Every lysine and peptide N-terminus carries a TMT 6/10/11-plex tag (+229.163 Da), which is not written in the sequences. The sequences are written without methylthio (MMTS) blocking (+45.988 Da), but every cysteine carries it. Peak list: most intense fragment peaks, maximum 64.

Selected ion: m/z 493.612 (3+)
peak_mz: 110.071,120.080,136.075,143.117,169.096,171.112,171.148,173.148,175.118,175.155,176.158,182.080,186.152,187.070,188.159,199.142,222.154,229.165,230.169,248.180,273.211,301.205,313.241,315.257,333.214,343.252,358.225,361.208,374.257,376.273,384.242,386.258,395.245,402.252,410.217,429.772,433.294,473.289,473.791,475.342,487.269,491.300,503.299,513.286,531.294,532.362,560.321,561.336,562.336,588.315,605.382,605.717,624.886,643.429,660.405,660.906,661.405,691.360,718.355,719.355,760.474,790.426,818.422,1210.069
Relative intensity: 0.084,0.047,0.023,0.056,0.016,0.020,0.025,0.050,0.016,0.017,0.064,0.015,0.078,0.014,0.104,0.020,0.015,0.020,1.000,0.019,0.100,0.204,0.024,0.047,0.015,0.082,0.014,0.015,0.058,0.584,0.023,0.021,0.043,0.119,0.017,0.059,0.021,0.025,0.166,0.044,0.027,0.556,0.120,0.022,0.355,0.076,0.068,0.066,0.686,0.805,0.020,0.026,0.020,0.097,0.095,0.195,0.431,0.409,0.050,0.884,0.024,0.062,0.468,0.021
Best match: ATEGMVVADK
How sure: 99%
Mods: only the fixed ones | Calculated mass: 1477.8216 Da | Explained intensity: 80% | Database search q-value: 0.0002 | Neutral mass: 1477.814 Da
Fragment annotation: 230.169 -> cleaved tag, 719.355 -> b5, 588.315 -> b4, 562.336 -> y3, 376.273 -> y1, 491.300 -> y2, 818.422 -> b6, 661.405 -> y4, 691.360 -> a5, 531.294 -> b3, 301.205 -> b1, 503.299 -> a3, 402.252 -> b2, 273.211 -> a1, 560.321 -> a4, 790.426 -> a6, 374.257 -> a2, 143.117 -> int(VA-CO), 171.148 -> int(VV-CO), 473.289 -> y2-H2O, 760.474 -> y5, 384.242 -> b2-H2O, 513.286 -> b3-H2O, 171.112 -> int(VA), 199.142 -> int(VV), 187.070 -> int(EG)

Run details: Species in the dataset: Mus musculus and Rattus norvegicus. The digesting enzyme was trypsin. The peptides were measured on Q Exactive HF.